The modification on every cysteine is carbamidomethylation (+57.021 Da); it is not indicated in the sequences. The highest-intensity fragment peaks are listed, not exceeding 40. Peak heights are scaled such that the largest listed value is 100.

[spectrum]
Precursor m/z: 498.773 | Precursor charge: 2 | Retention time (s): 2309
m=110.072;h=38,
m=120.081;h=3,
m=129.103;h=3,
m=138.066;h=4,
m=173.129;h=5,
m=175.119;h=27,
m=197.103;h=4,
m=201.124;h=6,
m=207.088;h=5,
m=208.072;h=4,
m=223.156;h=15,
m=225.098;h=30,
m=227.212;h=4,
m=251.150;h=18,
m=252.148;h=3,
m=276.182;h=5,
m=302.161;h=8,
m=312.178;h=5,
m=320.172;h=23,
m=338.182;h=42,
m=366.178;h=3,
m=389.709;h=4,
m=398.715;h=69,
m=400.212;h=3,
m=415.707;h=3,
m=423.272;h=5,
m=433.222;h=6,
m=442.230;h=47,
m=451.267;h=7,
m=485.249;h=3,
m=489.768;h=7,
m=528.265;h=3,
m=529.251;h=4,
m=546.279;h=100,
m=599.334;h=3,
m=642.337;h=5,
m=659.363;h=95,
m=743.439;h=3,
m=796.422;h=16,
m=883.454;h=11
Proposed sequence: ISHLFSHR
P(correct): 99%
Share of listed intensity explained: 93%; Species: Homo sapiens; Precursor neutral mass: 995.531 Da
Marked peaks:
y4	546.279
y5	659.363
y6^2	398.715
y7^2	442.230
b3	338.182
immonium H	110.072
internal SH	225.098
y1	175.119
b3-H2O	320.172
internal HL	251.150
y6	796.422
internal HL-CO	223.156
y7	883.454
prec-H2O^2	489.768
b4	451.267
y7-H2O^2	433.222
b2	201.124
y5-NH3	642.337
a2	173.129
y2	312.178
a4	423.272
internal SH-H2O	207.088
y6-H2O^2	389.709
y4-NH3	529.251
internal SH-CO	197.103
internal SHLF	485.249
immonium F	120.081
y4-H2O	528.265

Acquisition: The sample comes from Homo sapiens. Spectra were acquired by HCD fragmentation.